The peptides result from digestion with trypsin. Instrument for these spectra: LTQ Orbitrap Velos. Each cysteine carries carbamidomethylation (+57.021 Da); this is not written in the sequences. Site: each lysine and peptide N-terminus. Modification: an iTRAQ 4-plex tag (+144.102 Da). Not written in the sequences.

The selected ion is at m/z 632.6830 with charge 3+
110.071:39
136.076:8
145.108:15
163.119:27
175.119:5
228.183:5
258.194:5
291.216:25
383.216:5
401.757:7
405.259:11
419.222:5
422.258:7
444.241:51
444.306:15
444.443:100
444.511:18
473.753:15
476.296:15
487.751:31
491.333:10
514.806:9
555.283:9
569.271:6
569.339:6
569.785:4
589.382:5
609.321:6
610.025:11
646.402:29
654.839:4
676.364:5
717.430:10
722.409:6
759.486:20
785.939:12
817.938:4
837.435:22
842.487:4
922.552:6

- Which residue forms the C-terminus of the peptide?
  Lysine (K)

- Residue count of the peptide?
  14 residues long.

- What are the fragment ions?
  291.216 y1, 405.259 y2, 476.296 y3, 589.382 y4, 646.402 y5, 759.486 y6, 922.552 y7, 609.321 b4, 722.409 b5, 837.435 b6, 419.222 b6^2+, 487.751 b7^2+, 110.071 Imm-H, 136.076 Imm-Y, 145.108 tag ion

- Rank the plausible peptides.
  HQAQIDHYLGLANK (very high, 99%)

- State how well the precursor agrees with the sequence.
  The error is +0.8 ppm, given a calculated m/z of 632.6825.

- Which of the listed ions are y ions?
  y1, y2, y3, y4, y5, y6 and y7.

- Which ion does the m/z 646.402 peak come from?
  The peak at m/z 646.402 comes from y5, that is, the last 5 residues (GLANK), charge 1+.

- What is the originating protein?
  Reticulon-4 (RTN4, Q9NQC3), residues 1158 to 1171.